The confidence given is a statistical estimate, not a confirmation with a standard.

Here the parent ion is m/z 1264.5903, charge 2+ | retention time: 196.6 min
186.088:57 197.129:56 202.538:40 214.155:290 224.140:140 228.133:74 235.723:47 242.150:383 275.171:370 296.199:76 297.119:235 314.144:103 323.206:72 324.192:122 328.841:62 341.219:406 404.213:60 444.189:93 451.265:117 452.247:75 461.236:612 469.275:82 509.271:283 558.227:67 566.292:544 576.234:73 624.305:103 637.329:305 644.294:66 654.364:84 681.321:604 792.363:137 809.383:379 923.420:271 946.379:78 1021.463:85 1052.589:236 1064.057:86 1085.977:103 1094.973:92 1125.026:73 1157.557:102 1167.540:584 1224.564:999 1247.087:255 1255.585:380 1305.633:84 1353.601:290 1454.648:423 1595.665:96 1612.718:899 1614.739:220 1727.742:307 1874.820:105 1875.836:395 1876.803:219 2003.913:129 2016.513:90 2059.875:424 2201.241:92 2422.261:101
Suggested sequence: QLVQGGAFDGTTEGPFNQGYGEGAK
Probability correct: 99%
Molecular formula: C110H162N30O39; Theoretical neutral mass: 2527.1615 Da; Explained intensity: 77%; From protein: EH domain-containing protein 4 (EHD4, Q9H223); Location: 410-434; Organism: Homo sapiens
Assigned peaks: 275.171 -> y3; 404.213 -> y4; 461.236 -> y5; 624.305 -> y6; 681.321 -> y7; 809.383 -> y8; 923.420 -> y9; 1167.540 -> y11; 1224.564 -> y12; 1353.601 -> y13; 1454.648 -> y14; 1612.718 -> y16; 1727.742 -> y17; 1874.820 -> y18; 2059.875 -> y21; 242.150 -> b2; 341.219 -> b3; 469.275 -> b4; 654.364 -> b7; 792.363 -> y8-NH3; 1021.463 -> y21-H2O(2+); 1085.977 -> y22-NH3(2+); 224.140 -> b2-H2O; 323.206 -> b3-H2O; 324.192 -> b3-NH3; 451.265 -> b4-H2O; 452.247 -> b4-NH3; 509.271 -> b5-NH3; 566.292 -> b6-NH3; 637.329 -> b7-NH3; 1157.557 -> b12-H2O; 214.155 -> a2; 1255.585 -> precursor-H2O(2+); 186.088 -> int(QG); 228.133 -> int(VQ); 314.144 -> int(QGGA)

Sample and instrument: Organism: Homo sapiens. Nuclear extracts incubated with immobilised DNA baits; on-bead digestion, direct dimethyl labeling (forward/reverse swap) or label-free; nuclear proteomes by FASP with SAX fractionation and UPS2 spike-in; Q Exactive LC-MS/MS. The technique used to fragment the peptides was HCD.